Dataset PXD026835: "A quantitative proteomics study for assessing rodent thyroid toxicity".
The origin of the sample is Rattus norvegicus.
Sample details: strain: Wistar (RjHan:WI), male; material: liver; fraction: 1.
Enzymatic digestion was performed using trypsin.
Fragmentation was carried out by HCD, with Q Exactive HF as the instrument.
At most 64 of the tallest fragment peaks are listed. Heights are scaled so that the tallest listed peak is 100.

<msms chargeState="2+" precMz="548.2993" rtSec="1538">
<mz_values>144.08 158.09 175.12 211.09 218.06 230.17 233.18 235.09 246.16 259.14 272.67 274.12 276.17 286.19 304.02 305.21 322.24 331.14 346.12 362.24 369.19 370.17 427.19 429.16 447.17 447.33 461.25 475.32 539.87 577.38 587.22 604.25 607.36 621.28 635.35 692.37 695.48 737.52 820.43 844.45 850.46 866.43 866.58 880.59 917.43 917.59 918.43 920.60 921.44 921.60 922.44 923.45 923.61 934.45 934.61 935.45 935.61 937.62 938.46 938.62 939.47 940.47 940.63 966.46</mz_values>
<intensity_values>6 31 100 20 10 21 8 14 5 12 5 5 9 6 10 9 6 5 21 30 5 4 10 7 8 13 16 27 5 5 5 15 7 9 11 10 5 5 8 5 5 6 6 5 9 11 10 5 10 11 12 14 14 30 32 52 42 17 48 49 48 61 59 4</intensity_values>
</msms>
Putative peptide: (tmtpro)-GIC(cam)GQTR (99%)
Mods: a TMTpro tag on the N-terminus and carbamidomethylation on C3
Elemental formula: C38[13C]7H79N13[15N]2O14S
Share of listed intensity explained: 32%
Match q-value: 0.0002
Neutral mass: 1094.584 Da
Assigned peaks:
- 175.12: y1 +R
- 276.17: y2 +T
- 461.25: y4 +GQ
- 621.28: y5 +C(cam)
- 362.24: b1 +(tmtpro)-G
- 475.32: b2 +I
- 635.35: b3 +C(cam)
- 692.37: b4 +G
- 820.43: b5 +Q
- 158.09: y1-NH3
- 259.14: y2-NH3
- 604.25: y5-NH3
- 447.33: a2
- 607.36: a3
- 331.14: internal-IC(cam)G
- 346.12: internal-C(cam)GQ
- 447.17: internal-C(cam)GQT
- 305.21: intact tag